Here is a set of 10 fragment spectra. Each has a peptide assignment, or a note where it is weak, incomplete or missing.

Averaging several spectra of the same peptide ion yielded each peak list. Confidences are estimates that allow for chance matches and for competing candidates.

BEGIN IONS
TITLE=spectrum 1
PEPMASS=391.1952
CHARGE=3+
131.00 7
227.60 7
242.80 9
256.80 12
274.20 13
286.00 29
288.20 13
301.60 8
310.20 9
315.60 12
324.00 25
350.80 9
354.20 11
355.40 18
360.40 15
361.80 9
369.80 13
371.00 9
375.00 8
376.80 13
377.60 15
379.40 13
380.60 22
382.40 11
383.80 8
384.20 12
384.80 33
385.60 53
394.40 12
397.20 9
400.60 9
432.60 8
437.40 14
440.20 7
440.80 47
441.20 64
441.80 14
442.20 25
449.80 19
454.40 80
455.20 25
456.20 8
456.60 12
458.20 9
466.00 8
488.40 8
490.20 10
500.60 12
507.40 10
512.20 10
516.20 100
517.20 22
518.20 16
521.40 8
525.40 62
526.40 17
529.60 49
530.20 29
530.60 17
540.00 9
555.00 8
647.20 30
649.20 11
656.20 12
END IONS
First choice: LC(+57.02)QNMAGHLK
Confidence: 99%
Elemental formula: C48H82N16O14S2
Theoretical neutral mass: 1170.5638 Da
Share of listed intensity explained: 37%
Organism: Danio rerio
Assignments: 131.00 [y2++], 397.20 [y3+], 454.40 [y4+], 227.60 [y4++], 525.40 [y5+], 449.80 [y8++], 529.60 [y9++], 274.20 [b2+], 516.20 [b4+], 647.20 [b5+], 384.20 [b3-H2O+], 455.20 [y4+ iso1], 517.20 [b4+ iso1], 526.40 [y5+ iso1]

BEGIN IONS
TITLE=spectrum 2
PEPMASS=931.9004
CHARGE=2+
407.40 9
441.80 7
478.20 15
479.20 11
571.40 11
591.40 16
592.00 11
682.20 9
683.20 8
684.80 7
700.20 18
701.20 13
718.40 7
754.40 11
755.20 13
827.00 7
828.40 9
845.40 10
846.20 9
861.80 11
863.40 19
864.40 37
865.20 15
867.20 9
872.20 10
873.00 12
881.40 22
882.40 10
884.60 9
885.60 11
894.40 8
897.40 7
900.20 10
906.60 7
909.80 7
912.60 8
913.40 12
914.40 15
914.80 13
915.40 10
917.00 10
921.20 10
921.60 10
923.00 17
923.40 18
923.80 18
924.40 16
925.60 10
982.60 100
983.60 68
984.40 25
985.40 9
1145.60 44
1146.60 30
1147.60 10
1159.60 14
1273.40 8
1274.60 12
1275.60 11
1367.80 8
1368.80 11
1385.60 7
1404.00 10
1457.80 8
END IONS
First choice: ENTDEEYPMYLATMR
Confidence: 99%
Elemental formula: C79H119N19O29S2
Theoretical neutral mass: 1861.7863 Da
Share of listed intensity explained: 49%
Assignments: 407.40 [y3+], 478.20 [y4+], 591.40 [y5+], 754.40 [y6+], 885.60 [y7+], 982.60 [y8+], 1145.60 [y9+], 1274.60 [y10+], 718.40 [b6+], 881.40 [b7+], 1385.60 [b11+], 700.20 [b6-H2O+], 863.40 [b7-H2O+], 864.40 [b7-NH3+], 923.00 [precursor-H2O++], 882.40 [b7+ iso1], 983.60 [y8+ iso1], 1146.60 [y9+ iso1], 1275.60 [y10+ iso1]

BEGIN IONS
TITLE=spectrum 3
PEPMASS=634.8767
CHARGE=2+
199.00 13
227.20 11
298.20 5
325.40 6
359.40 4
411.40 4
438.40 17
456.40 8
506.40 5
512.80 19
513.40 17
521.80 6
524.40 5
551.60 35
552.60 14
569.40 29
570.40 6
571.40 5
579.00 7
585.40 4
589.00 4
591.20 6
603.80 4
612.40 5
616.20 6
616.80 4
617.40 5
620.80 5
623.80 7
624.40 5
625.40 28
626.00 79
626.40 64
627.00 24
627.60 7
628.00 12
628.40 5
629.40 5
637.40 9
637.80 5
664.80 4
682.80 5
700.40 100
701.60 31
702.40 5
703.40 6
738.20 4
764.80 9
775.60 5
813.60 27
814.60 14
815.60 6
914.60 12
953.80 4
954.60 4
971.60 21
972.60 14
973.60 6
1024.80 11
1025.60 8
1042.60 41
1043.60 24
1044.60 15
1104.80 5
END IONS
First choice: ILAGTLPEDVIK
Confidence: 99%
Elemental formula: C58H101N13O18
Theoretical neutral mass: 1267.7388 Da
Share of listed intensity explained: 53%
Assignments: 359.40 [y3+], 700.40 [y6+], 813.60 [y7+], 914.60 [y8+], 971.60 [y9+], 1042.60 [y10+], 521.80 [y10++], 227.20 [b2+], 298.20 [b3+], 569.40 [b6+], 585.40 [y5-H2O+], 954.60 [y9-NH3+], 512.80 [y10-H2O++], 438.40 [b5-H2O+], 1104.80 [b11-H2O+], 626.00 [precursor-H2O++], 570.40 [b6+ iso1], 701.60 [y6+ iso1], 814.60 [y7+ iso1], 972.60 [y9+ iso1], 1043.60 [y10+ iso1]

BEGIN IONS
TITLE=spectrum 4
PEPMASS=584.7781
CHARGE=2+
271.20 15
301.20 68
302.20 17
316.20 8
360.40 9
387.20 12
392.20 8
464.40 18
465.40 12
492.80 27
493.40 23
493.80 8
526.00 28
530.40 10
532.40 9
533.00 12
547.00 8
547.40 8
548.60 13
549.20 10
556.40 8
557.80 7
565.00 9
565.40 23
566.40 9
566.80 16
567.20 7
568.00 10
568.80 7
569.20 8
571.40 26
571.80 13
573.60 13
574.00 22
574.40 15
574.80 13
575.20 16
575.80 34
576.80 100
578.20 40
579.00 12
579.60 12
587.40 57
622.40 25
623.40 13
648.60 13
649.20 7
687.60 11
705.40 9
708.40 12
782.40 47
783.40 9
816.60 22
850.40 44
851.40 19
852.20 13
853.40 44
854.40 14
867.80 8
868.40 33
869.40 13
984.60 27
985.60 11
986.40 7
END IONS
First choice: ALMAC(+57.02)GTYPGK
Confidence: 99%
Elemental formula: C50H81N13O15S2
Theoretical neutral mass: 1167.5417 Da
Share of listed intensity explained: 42%
Assignments: 301.20 [y3+], 464.40 [y4+], 565.40 [y5+], 622.40 [y6+], 782.40 [y7+], 853.40 [y8+], 984.60 [y9+], 492.80 [y9++], 316.20 [b3+], 387.20 [b4+], 705.40 [b7+], 868.40 [b8+], 850.40 [b8-H2O+], 575.80 [precursor-H2O++], 566.40 [y5+ iso1], 623.40 [y6+ iso1], 783.40 [y7+ iso1], 851.40 [b8-H2O+ iso1], 854.40 [y8+ iso1], 869.40 [b8+ iso1], 985.60 [y9+ iso1]

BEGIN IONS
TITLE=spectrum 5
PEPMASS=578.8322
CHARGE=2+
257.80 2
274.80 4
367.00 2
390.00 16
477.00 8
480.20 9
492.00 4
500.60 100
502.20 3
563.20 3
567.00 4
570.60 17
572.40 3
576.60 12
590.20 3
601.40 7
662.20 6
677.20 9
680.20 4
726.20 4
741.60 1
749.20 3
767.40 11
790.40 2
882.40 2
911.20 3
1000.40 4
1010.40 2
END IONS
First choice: GVPILSLSDQK
Confidence: 99%
Elemental formula: C51H89N13O17
Theoretical neutral mass: 1155.6499 Da
Share of listed intensity explained: 80%
Assignments: 390.00 [y3+], 477.00 [y4+], 590.20 [y5+], 677.20 [y6+], 790.40 [y7+], 1000.40 [y9+], 500.60 [y9++], 367.00 [b4+], 480.20 [b5+], 680.20 [b7+], 767.40 [b8+], 882.40 [b9+], 1010.40 [b10+], 662.20 [b7-H2O+], 749.20 [b8-H2O+], 570.60 [precursor-NH3++]

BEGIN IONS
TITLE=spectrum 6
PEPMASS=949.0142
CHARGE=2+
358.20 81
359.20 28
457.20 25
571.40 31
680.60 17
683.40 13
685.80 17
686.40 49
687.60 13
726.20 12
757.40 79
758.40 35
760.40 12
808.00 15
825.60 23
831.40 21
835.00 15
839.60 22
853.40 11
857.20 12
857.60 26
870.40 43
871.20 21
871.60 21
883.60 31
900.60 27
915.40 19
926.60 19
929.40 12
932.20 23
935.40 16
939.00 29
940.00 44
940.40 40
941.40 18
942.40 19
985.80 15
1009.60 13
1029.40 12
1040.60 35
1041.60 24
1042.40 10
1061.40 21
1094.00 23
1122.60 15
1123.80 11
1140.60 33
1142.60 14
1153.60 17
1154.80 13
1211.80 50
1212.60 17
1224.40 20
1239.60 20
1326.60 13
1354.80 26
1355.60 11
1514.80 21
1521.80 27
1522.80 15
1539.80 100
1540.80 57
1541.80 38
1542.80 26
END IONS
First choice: IAVVC(+57.02)GSGLGLLADNVPNK
Confidence: 99%
Elemental formula: C82H141N23O26S
Theoretical neutral mass: 1896.0139 Da
Share of listed intensity explained: 56%
Assignments: 358.20 [y3+], 457.20 [y4+], 571.40 [y5+], 686.40 [y6+], 757.40 [y7+], 870.40 [y8+], 1040.60 [y10+], 1153.60 [y11+], 1354.80 [y14+], 1514.80 [y15+], 857.60 [b9+], 1140.60 [b12+], 1211.80 [b13+], 1326.60 [b14+], 1539.80 [b16+], 853.40 [y8-NH3+], 839.60 [b9-H2O+], 1009.60 [b11-H2O+], 1122.60 [b12-H2O+], 1521.80 [b16-H2O+], 940.00 [precursor-H2O++], 359.20 [y3+ iso1], 687.60 [y6+ iso1], 758.40 [y7+ iso1], 1041.60 [y10+ iso1], 1540.80 [b16+ iso1]

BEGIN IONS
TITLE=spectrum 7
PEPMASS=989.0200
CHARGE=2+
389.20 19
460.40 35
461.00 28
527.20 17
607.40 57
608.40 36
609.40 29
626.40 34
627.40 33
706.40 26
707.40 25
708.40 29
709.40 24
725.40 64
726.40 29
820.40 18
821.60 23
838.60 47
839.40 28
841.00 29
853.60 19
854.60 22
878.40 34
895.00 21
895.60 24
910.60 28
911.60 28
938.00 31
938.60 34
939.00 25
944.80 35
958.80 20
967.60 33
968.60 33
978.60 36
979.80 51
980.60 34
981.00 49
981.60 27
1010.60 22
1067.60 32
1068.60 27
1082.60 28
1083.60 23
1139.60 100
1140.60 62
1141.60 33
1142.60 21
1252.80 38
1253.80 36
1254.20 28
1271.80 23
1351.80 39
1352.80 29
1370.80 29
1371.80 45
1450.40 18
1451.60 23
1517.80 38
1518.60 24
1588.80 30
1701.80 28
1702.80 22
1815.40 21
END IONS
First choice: (+42.01)-LNAGEVVIGDGGFVFALEK
Confidence: 99%
Elemental formula: C91H141N21O28
Theoretical neutral mass: 1976.0255 Da
Share of listed intensity explained: 56%
Organism: Danio rerio
Assignments: 389.20 [y3+], 460.40 [y4+], 607.40 [y5+], 706.40 [y6+], 853.60 [y7+], 910.60 [y8+], 967.60 [y9+], 1082.60 [y10+], 1139.60 [y11+], 1252.80 [y12+], 1351.80 [y13+], 854.60 [y17++], 527.20 [b5+], 626.40 [b6+], 725.40 [b7+], 838.60 [b8+], 895.60 [b9+], 1010.60 [b10+], 1067.60 [b11+], 1271.80 [b13+], 1370.80 [b14+], 1517.80 [b15+], 1588.80 [b16+], 708.40 [b7-NH3+], 820.40 [b8-H2O+], 821.60 [b8-NH3+], 979.80 [precursor-H2O++], 726.40 [b7+ iso1], 839.40 [b8+ iso1], 1068.60 [b11+ iso1], 1083.60 [y10+ iso1], 1140.60 [y11+ iso1], 1253.80 [y12+ iso1]

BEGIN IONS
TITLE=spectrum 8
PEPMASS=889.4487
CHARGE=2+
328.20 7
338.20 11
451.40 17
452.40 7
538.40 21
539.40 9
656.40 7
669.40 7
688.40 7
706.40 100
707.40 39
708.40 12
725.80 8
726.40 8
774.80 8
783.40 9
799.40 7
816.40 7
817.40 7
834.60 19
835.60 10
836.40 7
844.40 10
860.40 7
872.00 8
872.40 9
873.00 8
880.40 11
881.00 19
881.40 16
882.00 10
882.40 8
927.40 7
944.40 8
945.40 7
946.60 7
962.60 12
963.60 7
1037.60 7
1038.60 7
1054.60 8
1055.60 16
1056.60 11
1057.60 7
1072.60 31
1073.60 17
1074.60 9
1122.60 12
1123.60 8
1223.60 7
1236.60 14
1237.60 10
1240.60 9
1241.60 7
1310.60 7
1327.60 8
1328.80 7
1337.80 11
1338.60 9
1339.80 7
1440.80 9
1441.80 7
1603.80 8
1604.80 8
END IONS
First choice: IVDITNC(+57.02)QQPASLYR
Confidence: 99%
Elemental formula: C76H124N22O25S
Theoretical neutral mass: 1776.8829 Da
Share of listed intensity explained: 72%
Assignments: 338.20 [y2+], 451.40 [y3+], 538.40 [y4+], 706.40 [y6+], 834.60 [y7+], 962.60 [y8+], 1122.60 [y9+], 1236.60 [y10+], 1337.80 [y11+], 669.40 [y11++], 783.40 [y13++], 328.20 [b3+], 656.40 [b6+], 1072.60 [b9+], 1240.60 [b11+], 1327.60 [b12+], 1440.80 [b13+], 1603.80 [b14+], 688.40 [y6-H2O+], 817.40 [y7-NH3+], 799.40 [b7-NH3+], 927.40 [b8-NH3+], 1054.60 [b9-H2O+], 1055.60 [b9-NH3+], 1223.60 [b11-NH3+], 1310.60 [b12-NH3+], 880.40 [precursor-H2O++], 881.40 [precursor-NH3++], 539.40 [y4+ iso1], 707.40 [y6+ iso1], 835.60 [y7+ iso1], 963.60 [y8+ iso1], 1056.60 [b9-NH3+ iso1], 1073.60 [b9+ iso1], 1123.60 [y9+ iso1], 1237.60 [y10+ iso1], 1241.60 [b11+ iso1], 1441.80 [b13+ iso1], 1604.80 [b14+ iso1]

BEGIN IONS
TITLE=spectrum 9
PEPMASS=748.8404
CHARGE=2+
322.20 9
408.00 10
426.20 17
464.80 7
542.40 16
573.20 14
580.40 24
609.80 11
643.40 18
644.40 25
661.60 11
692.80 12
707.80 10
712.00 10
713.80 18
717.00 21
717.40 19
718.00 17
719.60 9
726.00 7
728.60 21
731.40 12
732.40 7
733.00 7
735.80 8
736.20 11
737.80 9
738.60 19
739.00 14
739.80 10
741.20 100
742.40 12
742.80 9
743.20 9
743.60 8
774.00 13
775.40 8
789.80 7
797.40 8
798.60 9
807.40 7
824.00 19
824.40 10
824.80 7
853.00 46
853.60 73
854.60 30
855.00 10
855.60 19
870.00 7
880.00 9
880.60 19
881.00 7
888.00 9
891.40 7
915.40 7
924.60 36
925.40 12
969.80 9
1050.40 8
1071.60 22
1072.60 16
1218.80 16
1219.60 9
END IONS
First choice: M(+15.99)MFM(+15.99)APLTGYFR
Confidence: 70%
Competing matches: MM(+15.99)FM(+15.99)APLTGYFR, 25%
Assignments for the first candidate: 322.20 [y2+], 542.40 [y4+], 643.40 [y5+], 853.60 [y7+], 924.60 [y8+], 1071.60 [y9+], 1218.80 [y10+], 426.20 [b3+], 573.20 [b4+], 644.40 [b5+], 741.20 [b6+], 854.60 [y7+ iso1], 925.40 [y8+ iso1], 1072.60 [y9+ iso1]

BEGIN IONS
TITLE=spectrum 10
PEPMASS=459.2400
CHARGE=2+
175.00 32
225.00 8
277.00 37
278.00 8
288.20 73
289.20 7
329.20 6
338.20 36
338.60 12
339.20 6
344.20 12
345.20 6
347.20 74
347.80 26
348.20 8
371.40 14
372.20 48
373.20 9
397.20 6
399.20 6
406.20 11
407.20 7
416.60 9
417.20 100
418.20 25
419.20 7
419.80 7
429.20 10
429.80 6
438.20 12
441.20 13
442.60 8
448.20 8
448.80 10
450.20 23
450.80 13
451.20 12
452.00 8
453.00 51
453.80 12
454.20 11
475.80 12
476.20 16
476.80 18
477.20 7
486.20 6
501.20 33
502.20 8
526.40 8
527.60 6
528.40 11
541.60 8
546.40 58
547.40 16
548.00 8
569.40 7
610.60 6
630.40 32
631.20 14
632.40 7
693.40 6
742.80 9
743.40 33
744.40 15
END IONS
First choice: Q(-17.03)LFEELR
Confidence: 95%
Elemental formula: C42H64N10O13
Theoretical neutral mass: 916.4654 Da
Share of listed intensity explained: 54%
Assignments: 175.00 [y1+], 288.20 [y2+], 417.20 [y3+], 546.40 [y4+], 693.40 [y5+], 347.20 [y5++], 225.00 [b2+], 372.20 [b3+], 501.20 [b4+], 630.40 [b5+], 743.40 [b6+], 399.20 [y3-H2O+], 344.20 [a3+], 450.20 [precursor-H2O++], 373.20 [b3+ iso1], 418.20 [y3+ iso1], 502.20 [b4+ iso1], 547.40 [y4+ iso1], 744.40 [b6+ iso1]

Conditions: Sample from Danio rerio. For these spectra the fragmentation method was CID. Fragment masses are of low resolution, good to about 0.5 m/z.